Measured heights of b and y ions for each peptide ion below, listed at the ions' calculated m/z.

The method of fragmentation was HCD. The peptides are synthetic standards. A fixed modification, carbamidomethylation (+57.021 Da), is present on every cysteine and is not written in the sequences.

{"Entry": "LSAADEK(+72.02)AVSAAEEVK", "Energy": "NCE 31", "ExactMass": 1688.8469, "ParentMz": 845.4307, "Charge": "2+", "peaks": [[147.11, 345, "y1"], [201.12, 180, "b2"], [246.18, 120, "y2"], [272.16, 450, "b3"], [343.20, 236, "b4"], [375.22, 201, "y3"], [452.24, 40, "y9(2+)"], [458.22, 152, "b5"], [504.27, 158, "y4"], [558.28, 4, "b11(2+)"], [575.30, 270, "y5"], [587.27, 180, "b6"], [616.82, 25, "y11(2+)"], [646.34, 135, "y6"], [733.37, 776, "y7"], [787.38, 73, "b7"], [788.89, 32, "y15(2+)"], [832.44, 633, "y8"], [858.42, 17, "b8"], [903.48, 999, "y9"], [957.49, 146, "b9"], [1044.52, 18, "b10"], [1103.59, 411, "y10"], [1115.56, 12, "b11"], [1232.64, 331, "y11"], [1347.66, 279, "y12"], [1418.70, 166, "y13"], [1489.74, 31, "y14"], [1576.77, 19, "y15"]]}

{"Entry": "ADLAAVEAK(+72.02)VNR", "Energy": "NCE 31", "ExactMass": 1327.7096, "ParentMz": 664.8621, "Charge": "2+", "peaks": [[175.12, 253, "y1"], [187.07, 115, "b2"], [289.16, 93, "y2"], [300.16, 999, "b3"], [371.19, 381, "b4"], [388.23, 132, "y3"], [442.23, 214, "b5"], [444.25, 24, "y7(2+)"], [471.25, 7, "b9(2+)"], [577.81, 7, "b11(2+)"], [588.35, 87, "y4"], [629.34, 67, "y11(2+)"], [659.38, 381, "y5"], [670.34, 21, "b7"], [741.38, 15, "b8"], [788.43, 797, "y6"], [887.49, 541, "y7"], [941.49, 34, "b9"], [958.53, 700, "y8"], [1040.56, 15, "b10"], [1142.65, 37, "y10"]]}

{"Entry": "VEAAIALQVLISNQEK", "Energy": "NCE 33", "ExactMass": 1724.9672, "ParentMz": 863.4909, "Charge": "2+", "peaks": [[147.11, 243, "y1"], [229.12, 643, "b2"], [276.16, 59, "y2"], [300.16, 789, "b3"], [371.19, 581, "b4"], [404.21, 92, "y3"], [484.28, 189, "b5"], [518.26, 272, "y4"], [555.31, 229, "b6"], [605.29, 999, "y5"], [668.40, 62, "b7"], [718.37, 588, "y6"], [796.46, 93, "b8"], [831.46, 660, "y7"], [930.53, 414, "y8"], [1058.58, 597, "y9"], [1171.67, 510, "y10"], [1242.71, 781, "y11"], [1355.79, 220, "y12"], [1426.83, 64, "y13"]]}

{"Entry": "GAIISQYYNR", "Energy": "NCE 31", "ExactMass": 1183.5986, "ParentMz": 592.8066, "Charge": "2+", "peaks": [[129.07, 122, "b2"], [175.12, 411, "y1"], [242.15, 625, "b3"], [289.16, 85, "y2"], [355.23, 120, "b4"], [372.18, 28, "y5(2+)"], [442.27, 28, "b5"], [452.23, 67, "y3"], [472.24, 32, "y7(2+)"], [615.29, 138, "y4"], [743.35, 191, "y5"], [830.38, 999, "y6"], [896.45, 36, "b8"], [943.46, 411, "y7"], [1056.55, 5, "y8"]]}